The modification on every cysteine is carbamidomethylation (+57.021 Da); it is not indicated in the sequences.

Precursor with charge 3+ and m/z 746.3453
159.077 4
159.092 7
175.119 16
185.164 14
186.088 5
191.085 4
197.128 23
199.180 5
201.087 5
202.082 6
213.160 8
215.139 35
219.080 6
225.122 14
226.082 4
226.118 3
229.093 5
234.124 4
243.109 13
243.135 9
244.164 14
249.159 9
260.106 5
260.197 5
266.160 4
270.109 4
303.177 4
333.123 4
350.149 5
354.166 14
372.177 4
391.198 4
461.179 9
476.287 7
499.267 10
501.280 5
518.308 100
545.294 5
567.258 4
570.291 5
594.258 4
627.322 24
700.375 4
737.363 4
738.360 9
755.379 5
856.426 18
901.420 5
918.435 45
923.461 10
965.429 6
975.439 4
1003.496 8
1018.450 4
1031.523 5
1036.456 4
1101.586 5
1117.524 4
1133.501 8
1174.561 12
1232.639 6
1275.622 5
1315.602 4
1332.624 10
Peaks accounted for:
499.267	y5
570.291	y6 +A
627.322	y7 +G
755.379	y8 +Q
856.426	y9 +T
1003.496	y10 +F
1117.524	y11 +N
1174.561	y12 +G
1275.622	y13 +T
1332.624	y14 +G
243.135	b2 +EL
372.177	b3 +E
266.160	y2-18
737.363	y8-18
738.360	y8-17
1315.602	y14-17
225.122	b2-18
354.166	b3-18
215.139	a2
186.088	int(GAG)
243.109	int(GAGG)
Best candidate: ELEASNNFGTGNFTQGAGGTHK
P(correct): 99%
Mods: none
Theoretical neutral mass: 2236.0145 Da
Precursor mass error: -0.2 ppm
Intensity explained: 35%
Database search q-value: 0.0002
Species: Dreissena polymorpha
Measured neutral mass: 2236.014 Da

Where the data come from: The origin of the sample is Dreissena polymorpha. Cleavage enzyme: trypsin. The mass spectrometer was Q Exactive.